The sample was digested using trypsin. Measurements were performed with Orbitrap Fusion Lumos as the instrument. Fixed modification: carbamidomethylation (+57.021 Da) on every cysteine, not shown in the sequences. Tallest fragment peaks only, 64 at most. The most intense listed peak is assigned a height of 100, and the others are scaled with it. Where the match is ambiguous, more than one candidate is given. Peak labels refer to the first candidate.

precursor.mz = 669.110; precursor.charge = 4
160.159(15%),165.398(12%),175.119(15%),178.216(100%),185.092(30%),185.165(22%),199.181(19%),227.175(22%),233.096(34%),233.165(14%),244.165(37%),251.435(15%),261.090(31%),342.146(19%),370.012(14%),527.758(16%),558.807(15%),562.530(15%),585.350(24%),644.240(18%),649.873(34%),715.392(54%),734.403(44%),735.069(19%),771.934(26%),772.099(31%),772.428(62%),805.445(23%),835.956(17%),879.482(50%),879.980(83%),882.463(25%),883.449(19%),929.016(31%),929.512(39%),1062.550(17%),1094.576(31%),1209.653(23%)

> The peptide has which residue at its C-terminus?
R (arginine).

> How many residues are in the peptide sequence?
A total of 22 residues.

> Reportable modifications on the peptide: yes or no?
No, there is none to report.

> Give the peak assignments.
175.119 [y1], 585.350 [y9(2+)], 649.873 [y10(2+)], 715.392 [y11(2+)], 771.934 [y12(2+)], 835.956 [y13(2+)], 879.482 [y14(2+)], 929.016 [y15(2+)], 734.403 [y18(3+)], 772.099 [y19(3+)], 261.090 [b2], 342.146 [b3-H2O], 233.096 [a2], 772.428 [y19(3+) iso1], 879.980 [y14(2+) iso1], 929.512 [y15(2+) iso1]

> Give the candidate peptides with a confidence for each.
EMVLSEKVSQLMEWTNKRPVIR (confidence 99%)

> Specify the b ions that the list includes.
b2.

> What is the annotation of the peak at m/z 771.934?
Peak m/z 771.934 -> y12(2+): the last 12 residues (LMEWTNKRPVIR), charge 2+.

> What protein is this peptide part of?
Dolichyl-diphosphooligosaccharide--protein glycosyltransferase subunit MAGT1 (MAGT1, Q9H0U3), residues 34 to 55.